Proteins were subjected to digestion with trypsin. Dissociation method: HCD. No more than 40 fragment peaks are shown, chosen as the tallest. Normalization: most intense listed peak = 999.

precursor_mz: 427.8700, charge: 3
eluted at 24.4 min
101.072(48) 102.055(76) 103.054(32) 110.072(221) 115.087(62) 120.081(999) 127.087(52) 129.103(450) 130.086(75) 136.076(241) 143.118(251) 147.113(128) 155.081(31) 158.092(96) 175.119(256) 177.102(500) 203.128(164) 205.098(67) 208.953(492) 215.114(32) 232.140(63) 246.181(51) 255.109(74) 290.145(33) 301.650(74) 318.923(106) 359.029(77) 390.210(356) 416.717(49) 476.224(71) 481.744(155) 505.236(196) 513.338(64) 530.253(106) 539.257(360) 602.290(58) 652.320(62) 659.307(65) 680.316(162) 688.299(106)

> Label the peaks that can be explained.
120.081 Imm-F | 127.087 internal GP-CO | 155.081 internal GP | 158.092 y1-NH3 | 175.119 y1 | 177.102 a2 | 205.098 b2 | 215.114 y2-NH3 | 232.140 y2 | 301.650 y6^2+ | 390.210 y4 | 476.224 b4 | 481.744 y9^2+ | 505.236 y5 | 530.253 y10-H2O^2+ | 539.257 y10^2+ | 602.290 y6 | 652.320 a6 | 659.307 y7 | 680.316 b6

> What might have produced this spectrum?
GFDRFGPDGTGR 99%